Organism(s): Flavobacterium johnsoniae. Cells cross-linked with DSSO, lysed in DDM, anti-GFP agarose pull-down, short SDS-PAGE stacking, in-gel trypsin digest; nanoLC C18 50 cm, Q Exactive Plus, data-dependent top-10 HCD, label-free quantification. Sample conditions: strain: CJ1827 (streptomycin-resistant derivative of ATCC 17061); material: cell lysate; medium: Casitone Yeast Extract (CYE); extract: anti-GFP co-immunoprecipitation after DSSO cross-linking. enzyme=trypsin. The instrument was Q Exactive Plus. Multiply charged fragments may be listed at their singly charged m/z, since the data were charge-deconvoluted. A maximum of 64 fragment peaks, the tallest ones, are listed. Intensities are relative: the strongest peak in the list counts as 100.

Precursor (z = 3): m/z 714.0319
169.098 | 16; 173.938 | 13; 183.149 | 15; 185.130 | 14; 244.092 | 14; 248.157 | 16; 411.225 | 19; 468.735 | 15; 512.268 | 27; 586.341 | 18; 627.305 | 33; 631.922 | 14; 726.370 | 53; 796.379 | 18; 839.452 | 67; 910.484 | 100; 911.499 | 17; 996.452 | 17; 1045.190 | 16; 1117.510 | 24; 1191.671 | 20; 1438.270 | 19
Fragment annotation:
y2+: 248.157
y3+: 411.225
y4+: 512.268
y5+: 627.305
y6+: 726.370
y7+: 839.452
y8+: 910.484
y11+: 1191.671
b12+: 1117.510
PA internal: 169.098
AL internal: 185.130
Suggested sequence: GGYSESPLGTPALALVDTYTK (0.90)
Calculated mass: 2139.0736 Da | Precursor error: +0.1 ppm | Share of listed intensity explained: 69% | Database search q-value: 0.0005 | Protein: SusC-like TonB-dependent receptor (Fjoh_0403, A5FMY7) | Neutral mass: 2139.074 Da